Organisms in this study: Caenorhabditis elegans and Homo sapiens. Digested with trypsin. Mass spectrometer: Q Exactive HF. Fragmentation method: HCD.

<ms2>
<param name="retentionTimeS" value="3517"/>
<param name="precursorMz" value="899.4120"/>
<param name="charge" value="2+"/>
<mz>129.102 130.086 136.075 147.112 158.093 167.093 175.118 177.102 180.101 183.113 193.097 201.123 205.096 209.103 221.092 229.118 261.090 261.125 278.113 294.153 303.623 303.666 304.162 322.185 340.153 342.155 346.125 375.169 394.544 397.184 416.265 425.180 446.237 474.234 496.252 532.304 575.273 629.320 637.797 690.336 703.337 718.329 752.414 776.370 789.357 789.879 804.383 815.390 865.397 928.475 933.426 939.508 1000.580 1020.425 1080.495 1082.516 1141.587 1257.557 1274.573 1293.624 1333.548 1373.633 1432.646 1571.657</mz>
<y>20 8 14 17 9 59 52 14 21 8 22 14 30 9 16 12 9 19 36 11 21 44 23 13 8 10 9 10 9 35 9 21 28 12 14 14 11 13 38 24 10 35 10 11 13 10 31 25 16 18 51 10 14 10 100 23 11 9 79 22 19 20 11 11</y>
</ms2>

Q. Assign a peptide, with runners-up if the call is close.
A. GYGFVH[+57.0215]FETQEAAER 0.90

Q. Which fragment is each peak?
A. 1080.495 y9+; 1274.573 y10+; 175.118 y1+; 933.426 y8+; 637.797 y10++; 278.113 b3+; 397.184 a4+; 718.329 b6+; 804.383 y7+; 205.096 int GF; 446.237 y4+; 690.336 a6+; 304.162 y2+; 193.097 a2+; 425.180 b4+; 1373.633 y11+; 221.092 b2+; 865.397 b7+; 177.102 int GF-CO; 136.075 imm(Y); 789.357 y13++; 294.153 int VH[+57.0215]; 575.273 y5+; 342.155 int H[+57.0215]F; 703.337 y6+; 1257.557 y10-NH3+; 158.093 y1-NH3+

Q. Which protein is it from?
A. Polyadenylate-binding protein 1 (PABPC1, P11940, Homo sapiens), residues 139 to 153.

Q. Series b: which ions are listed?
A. b2, b3, b4, b6 and b7.

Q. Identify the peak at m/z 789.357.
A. m/z 789.357 corresponds to y13++, i.e. the last 13 residues (GFVHFETQEAAER), charge 2+.